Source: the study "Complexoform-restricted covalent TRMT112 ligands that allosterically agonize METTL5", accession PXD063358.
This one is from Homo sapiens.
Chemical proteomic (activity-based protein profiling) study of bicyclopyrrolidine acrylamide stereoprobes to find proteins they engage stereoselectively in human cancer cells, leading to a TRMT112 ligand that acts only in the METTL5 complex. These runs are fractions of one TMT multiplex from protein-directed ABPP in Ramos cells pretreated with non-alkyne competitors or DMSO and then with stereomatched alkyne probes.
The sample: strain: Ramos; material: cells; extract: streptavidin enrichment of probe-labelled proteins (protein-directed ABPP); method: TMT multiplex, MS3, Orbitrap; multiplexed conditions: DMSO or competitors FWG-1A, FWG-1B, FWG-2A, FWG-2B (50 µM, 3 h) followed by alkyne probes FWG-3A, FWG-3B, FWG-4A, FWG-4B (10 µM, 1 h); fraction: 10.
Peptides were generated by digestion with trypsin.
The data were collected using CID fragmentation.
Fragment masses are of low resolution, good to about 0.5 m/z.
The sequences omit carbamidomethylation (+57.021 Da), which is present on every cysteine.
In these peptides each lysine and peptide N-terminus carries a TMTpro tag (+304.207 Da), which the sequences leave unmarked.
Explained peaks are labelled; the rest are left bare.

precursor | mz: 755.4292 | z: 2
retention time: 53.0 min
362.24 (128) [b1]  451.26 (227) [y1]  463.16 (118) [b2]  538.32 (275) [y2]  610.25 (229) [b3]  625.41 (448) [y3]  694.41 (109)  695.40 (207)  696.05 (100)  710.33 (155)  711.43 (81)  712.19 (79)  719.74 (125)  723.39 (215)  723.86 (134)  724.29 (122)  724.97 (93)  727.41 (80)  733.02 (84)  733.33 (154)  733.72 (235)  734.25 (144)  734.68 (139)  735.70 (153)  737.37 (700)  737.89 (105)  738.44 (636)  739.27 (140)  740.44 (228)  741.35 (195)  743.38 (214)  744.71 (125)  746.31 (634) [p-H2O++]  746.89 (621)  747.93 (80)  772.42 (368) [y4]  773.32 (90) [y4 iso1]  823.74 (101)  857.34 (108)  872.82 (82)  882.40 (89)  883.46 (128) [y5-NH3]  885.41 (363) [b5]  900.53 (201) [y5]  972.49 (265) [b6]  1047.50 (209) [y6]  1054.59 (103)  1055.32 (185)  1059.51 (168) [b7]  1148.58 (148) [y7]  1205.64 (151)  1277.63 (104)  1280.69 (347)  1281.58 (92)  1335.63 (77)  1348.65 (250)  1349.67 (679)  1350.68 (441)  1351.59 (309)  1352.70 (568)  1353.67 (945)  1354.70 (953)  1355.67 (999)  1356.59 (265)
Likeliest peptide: GTFQFSSK (0.99)
Modified residues: only the fixed ones
Calculated mass: 1508.8484 Da
Share of listed intensity explained: 25%
Backbone bonds with an ion: 7 of 7
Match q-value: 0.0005
Protein match: Transcription factor PU.1 (SPI1, P17947)
Location: 197-204
Precursor neutral mass: 1508.844 Da
Residues the ladder does not order: none